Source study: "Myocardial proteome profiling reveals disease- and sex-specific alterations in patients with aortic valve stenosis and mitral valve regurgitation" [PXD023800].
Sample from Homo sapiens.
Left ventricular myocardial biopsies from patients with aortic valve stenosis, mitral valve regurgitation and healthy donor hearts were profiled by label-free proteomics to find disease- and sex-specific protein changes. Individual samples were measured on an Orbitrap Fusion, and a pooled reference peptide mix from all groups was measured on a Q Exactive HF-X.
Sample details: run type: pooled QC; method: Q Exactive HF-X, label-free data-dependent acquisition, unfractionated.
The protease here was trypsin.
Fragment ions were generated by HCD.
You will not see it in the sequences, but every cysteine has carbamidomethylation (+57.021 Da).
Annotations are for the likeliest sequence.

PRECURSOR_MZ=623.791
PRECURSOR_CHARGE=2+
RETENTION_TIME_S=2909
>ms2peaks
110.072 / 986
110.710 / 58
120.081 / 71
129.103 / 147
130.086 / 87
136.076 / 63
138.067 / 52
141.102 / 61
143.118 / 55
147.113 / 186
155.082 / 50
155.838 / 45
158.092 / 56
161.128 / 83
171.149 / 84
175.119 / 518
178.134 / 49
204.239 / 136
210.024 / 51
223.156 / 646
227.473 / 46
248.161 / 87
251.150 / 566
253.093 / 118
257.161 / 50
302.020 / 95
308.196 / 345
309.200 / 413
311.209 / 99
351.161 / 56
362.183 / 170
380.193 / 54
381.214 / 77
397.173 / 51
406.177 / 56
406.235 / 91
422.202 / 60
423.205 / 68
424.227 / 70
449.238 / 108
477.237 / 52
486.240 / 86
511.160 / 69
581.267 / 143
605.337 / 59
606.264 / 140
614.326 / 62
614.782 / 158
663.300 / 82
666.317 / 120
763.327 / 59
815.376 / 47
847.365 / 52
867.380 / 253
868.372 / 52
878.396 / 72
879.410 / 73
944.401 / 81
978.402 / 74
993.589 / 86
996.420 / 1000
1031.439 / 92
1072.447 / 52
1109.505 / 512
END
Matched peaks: 175.12 -> y1, 867.38 -> y6, 996.42 -> y7, 1109.51 -> y8, 251.15 -> b2, 380.19 -> b3, 944.40 -> b7, 1072.45 -> b8, 158.09 -> y1-NH3, 763.33 -> y5-NH3, 978.40 -> y7-H2O, 362.18 -> b3-H2O, 223.16 -> a2, 614.78 -> parent-H2O^2+, 110.07 -> imm(H)
Assignment: HLESW[+31.9898]CVQR (probable, 85%)
PTMs: dioxidation on W5
Elemental formula: C52H79N17O17S
Cleavages seen: 5 of 8
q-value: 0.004
Measured neutral mass: 1245.567 Da
Residues the ladder does not order: S4-V7